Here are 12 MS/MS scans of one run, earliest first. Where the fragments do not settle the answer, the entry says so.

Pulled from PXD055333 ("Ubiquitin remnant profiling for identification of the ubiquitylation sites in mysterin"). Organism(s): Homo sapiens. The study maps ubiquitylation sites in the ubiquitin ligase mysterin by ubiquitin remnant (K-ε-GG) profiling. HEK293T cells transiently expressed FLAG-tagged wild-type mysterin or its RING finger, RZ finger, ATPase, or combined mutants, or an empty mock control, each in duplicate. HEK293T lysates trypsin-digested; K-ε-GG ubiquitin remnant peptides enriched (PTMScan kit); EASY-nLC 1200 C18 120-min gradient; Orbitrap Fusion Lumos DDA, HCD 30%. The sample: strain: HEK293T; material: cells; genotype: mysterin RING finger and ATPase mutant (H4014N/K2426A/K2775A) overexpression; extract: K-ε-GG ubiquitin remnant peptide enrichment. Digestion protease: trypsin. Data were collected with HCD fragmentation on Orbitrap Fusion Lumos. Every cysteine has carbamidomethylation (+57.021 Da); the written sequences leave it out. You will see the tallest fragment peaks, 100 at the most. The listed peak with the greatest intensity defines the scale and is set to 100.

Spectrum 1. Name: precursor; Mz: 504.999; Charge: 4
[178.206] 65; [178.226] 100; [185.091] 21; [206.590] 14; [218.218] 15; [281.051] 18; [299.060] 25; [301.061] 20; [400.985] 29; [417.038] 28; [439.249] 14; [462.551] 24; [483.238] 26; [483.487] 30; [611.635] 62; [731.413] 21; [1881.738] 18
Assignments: 611.635 = y14+++; 483.487 = y15++++ M+1; 483.238 = y15++++; 185.091 = b2+; 731.413 = y5+
Top candidate: SPSDEYKDNLHQVSK[GG]R
Estimated confidence: tentative, 55%
Other possibilities: none found

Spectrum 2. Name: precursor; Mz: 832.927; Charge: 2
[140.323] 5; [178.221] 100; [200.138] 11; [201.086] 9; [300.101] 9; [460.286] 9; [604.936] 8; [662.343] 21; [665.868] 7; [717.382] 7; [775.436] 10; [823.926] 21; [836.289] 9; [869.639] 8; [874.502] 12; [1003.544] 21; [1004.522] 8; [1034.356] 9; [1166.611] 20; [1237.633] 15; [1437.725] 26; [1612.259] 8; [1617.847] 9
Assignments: 1437.725 = y12+; 823.926 = p-H2O++; 662.343 = y5+; 1003.544 = y8+; 1166.611 = y9+; 1237.633 = y10+; 874.502 = y7+; 200.138 = a2+; 775.436 = y6+; 201.086 = int AE; 460.286 = y3+
Top candidate: QVAEAYEVLSDAK[GG]K
Estimated confidence: fairly confident, 90%
Other possibilities: QVAEAYEVLSDAKK[GG] - doubtful, 5%
Modified residues: a diglycine remnant of ubiquitin on K13 | Chemical formula: C72H117N19O26 | Order taken from the database: Q1-V2, A3-E4, S10-D11, A12-K14

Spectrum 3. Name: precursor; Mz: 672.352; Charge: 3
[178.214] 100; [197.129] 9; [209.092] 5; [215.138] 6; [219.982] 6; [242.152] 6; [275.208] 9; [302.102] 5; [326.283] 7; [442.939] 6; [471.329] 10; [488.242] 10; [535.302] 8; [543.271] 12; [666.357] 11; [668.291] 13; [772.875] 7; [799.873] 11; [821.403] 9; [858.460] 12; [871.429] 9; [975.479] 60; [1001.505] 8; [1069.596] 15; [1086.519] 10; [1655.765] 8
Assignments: 668.291 = b5+; 858.460 = y7+; 666.357 = p-H2O+++; 471.329 = y4+; 275.208 = y2+; 821.403 = b13++; 772.875 = b12++
Top candidate: RGFCFITFKEEEPVKK
Estimated confidence: fairly confident, 90%
Other possibilities: none found
Modified residues: only the fixed ones | Chemical formula: C93H143N23O25S | Taxon: Homo sapiens | Order taken from the database: R1-F5, I6-K9

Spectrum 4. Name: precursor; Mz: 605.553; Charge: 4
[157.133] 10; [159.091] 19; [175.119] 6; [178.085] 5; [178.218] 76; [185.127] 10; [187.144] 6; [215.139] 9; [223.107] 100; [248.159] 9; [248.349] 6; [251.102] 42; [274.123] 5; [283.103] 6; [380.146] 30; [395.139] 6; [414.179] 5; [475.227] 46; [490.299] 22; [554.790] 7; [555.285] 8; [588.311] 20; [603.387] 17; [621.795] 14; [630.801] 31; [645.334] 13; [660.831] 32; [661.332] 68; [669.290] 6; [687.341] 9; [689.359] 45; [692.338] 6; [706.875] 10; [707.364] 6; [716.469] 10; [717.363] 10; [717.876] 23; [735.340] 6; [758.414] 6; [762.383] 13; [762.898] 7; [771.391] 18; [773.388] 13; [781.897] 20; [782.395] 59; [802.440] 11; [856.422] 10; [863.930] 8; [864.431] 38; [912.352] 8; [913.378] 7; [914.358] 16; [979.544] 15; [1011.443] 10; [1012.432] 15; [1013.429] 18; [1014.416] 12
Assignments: 864.431 = y13++; 490.299 = y3+; 159.091 = immonium W; 771.391 = y12++; 603.387 = y4+; 762.383 = y12-H2O++; 157.133 = a2+; 716.469 = y5+; 706.875 = y11++; 185.127 = b2+; 248.159 = y2+; 692.338 = b6+
Top candidate: LAFSCIWEMNHNAEILK[GG]TK
Estimated confidence: leaning, 80%
Other possibilities: LAFSCIWEMNHNAEILKTK[GG] - doubtful, 10%
Taxon: Homo sapiens

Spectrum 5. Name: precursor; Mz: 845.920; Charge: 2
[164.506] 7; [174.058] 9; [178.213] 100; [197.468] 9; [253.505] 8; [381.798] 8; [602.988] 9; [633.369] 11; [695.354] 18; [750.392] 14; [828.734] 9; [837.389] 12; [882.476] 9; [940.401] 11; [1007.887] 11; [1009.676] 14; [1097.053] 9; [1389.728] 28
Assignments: 1389.728 = y11+; 695.354 = y11++; 750.392 = y12-H2O++; 633.369 = y4+; 174.058 = b1+
Top candidate: [Acetyl]-MQPDMSLNVIK[GG]MK
Estimated confidence: leaning, 75%
Other possibilities: [Acetyl]-MQPDMSLNVIKMK[GG] - doubtful, 10%
Taxon: Homo sapiens

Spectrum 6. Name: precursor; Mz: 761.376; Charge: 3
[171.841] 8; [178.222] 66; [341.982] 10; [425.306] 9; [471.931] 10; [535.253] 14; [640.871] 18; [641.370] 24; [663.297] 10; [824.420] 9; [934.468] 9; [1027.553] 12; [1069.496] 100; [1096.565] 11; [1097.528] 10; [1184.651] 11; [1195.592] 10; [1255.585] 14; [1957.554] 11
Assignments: 1069.496 = y9+; 1255.585 = y11+; 535.253 = y9++; 1096.565 = b9-H2O+; 1195.592 = b10-H2O+; 1097.528 = b9-NH3+
Top candidate: K[GG]PVTDCVISVPSFFTDAER
Estimated confidence: tentative, 60%
Other possibilities: none found

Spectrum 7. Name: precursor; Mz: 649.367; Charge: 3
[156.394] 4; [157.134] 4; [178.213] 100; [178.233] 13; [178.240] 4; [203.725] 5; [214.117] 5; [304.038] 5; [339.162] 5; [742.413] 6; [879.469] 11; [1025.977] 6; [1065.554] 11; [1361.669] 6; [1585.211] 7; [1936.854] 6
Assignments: 879.469 = y6+; 1065.554 = y7+; 214.117 = b3+
Top candidate: AAALVLQTIWGYK[GG]ELR
Estimated confidence: tentative, 60%
Other possibilities: none found

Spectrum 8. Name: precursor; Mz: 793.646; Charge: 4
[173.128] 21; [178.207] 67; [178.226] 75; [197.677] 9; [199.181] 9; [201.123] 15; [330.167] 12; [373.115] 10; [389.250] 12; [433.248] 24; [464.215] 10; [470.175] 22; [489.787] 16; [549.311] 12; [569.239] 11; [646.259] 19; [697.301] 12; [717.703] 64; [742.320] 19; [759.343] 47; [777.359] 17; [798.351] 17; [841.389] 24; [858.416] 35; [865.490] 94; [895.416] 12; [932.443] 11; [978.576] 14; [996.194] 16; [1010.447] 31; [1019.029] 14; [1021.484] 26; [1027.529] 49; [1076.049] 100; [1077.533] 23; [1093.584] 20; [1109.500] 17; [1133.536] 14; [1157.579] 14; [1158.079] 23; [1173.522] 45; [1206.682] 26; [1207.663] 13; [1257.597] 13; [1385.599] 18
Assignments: 1076.049 = y17++; 865.490 = y6+; 717.703 = y17+++; 1027.529 = y16++; 759.343 = b7+; 858.416 = b8+; 1206.682 = y9+; 1021.484 = b9+; 433.248 = y6++; 841.389 = b8-NH3+; 1158.079 = y18++ M+1; 646.259 = b6+; 742.320 = b7-NH3+; 489.787 = y7++; 978.576 = y7+; 1157.579 = y18++; 697.301 = int PPCDVQ; 389.250 = y2+; 569.239 = int PPCDV; 373.115 = int PCD
Top candidate: VGNCTNIVYPPCDVQTFLDIPLHEK[GG]K
Estimated confidence: fairly confident, 90%
Other possibilities: none found
Modified residues: a diglycine remnant of ubiquitin on K25 | Chemical formula: C140H219N37O43S2 | Taxon: Homo sapiens | Order taken from the database: V1-N6, P11-F17, L18-D19, P21-E24, K25-K26

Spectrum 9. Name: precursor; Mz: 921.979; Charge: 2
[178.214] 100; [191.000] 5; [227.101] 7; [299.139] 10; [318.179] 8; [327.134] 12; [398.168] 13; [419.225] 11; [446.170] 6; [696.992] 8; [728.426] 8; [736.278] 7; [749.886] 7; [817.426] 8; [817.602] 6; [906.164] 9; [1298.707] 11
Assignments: 398.168 = b3+; 327.134 = b2+; 419.225 = y3+; 1298.707 = y11+; 299.139 = a2+; 728.426 = y6+; 318.179 = y2+
Top candidate: YYAFPQMITPLVTK[GG]G
Estimated confidence: fairly confident, 90%
Other possibilities: none found
Modified residues: a diglycine remnant of ubiquitin on K14 | Chemical formula: C87H131N19O23S | Taxon: Homo sapiens | Order taken from the database: P5-T9, P10-V12, K14-G15

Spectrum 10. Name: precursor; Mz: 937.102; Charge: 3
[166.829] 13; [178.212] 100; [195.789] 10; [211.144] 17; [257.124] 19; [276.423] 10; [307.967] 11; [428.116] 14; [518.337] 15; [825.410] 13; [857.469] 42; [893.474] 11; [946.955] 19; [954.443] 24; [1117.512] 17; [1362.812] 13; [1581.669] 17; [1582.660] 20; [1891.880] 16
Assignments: 954.443 = y6+; 1582.660 = y11+ M+1; 257.124 = b3+; 1117.512 = y7+; 1581.669 = y11+; 825.410 = y5+
Top candidate: GAQAMQFGQPLVFDMAYENYMK[GG]R
Estimated confidence: tentative, 60%
Other possibilities: none found

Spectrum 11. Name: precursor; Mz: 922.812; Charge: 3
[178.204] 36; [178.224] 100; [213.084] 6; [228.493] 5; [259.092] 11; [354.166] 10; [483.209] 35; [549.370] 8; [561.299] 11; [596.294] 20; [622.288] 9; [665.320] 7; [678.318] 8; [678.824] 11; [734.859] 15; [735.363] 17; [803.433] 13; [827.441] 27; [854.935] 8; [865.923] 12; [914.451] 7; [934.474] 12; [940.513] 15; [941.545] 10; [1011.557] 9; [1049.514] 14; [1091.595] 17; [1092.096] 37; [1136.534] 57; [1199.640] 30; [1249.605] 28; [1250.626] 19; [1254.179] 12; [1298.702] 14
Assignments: 1199.640 = y11+; 827.441 = y7+; 735.363 = b12++ M+1; 940.513 = y8+; 734.859 = b12++; 1298.702 = y12+; 678.824 = b11++ M+1; 1011.557 = y9+; 678.318 = b11++
Top candidate: ELHWHPQCPGLLVSTALSGFTIFR
Estimated confidence: fairly confident, 90%
Other possibilities: none found
Modified residues: only the fixed ones | Chemical formula: C128H192N34O33S | Taxon: Homo sapiens | Order taken from the database: E1-L11, S14-T15, S18-R24

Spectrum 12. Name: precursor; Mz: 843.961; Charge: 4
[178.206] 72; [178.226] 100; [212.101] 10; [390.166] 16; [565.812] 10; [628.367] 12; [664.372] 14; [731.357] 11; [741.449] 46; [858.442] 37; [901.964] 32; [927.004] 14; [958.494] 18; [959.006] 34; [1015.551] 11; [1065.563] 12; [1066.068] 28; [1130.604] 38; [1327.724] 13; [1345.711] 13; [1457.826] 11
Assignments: 741.449 = b7+; 1130.604 = b10+; 858.442 = y14++; 901.964 = y15++; 1066.068 = y18++ M+1; 958.494 = y16++; 390.166 = int PYE; 664.372 = b12-NH3++; 1327.724 = b12-NH3+; 1345.711 = y11+; 1065.563 = y18++; 628.367 = b6+; 1457.826 = b13+; 565.812 = b10++
Top candidate: KGELSIIPYEITLLSPCLHM[Oxidation]LPHLHFGLK
Estimated confidence: fairly confident, 90%
Other possibilities: none found
Modified residues: oxidation on M20 | Chemical formula: C157H250N38O40S2 | Taxon: Homo sapiens | Order taken from the database: K1-I6, P8-E10, T12-L13, P16-L18, H19-K29